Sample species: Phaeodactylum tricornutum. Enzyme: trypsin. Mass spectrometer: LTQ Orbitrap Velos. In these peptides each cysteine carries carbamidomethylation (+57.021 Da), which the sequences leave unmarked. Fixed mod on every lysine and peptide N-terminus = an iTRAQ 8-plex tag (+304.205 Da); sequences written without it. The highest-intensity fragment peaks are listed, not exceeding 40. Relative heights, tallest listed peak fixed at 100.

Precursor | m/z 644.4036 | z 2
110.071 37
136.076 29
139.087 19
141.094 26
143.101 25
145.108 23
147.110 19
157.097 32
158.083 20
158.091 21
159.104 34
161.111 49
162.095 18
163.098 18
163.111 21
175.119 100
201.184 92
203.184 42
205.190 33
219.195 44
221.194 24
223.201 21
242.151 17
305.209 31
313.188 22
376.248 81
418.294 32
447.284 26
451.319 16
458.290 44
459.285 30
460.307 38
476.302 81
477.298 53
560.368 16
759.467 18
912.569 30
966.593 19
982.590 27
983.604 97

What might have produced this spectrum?
AALQAIQLR (confidence 99%)

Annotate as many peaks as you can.
175.119 = y(1), 376.248 = b(1), 912.569 = y(8), 982.590 = b(7)-H2O, 447.284 = b(2), 313.188 = int ALQ, 158.091 = y(1)-NH3, 759.467 = b(5), 560.368 = b(3)

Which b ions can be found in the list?
b1, b2, b3 and b5.

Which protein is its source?
CUE domain-containing protein (PTTT1_LOCUS14778, A0A8J9T9R5), residues 341 to 349.

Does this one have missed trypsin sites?
Zero.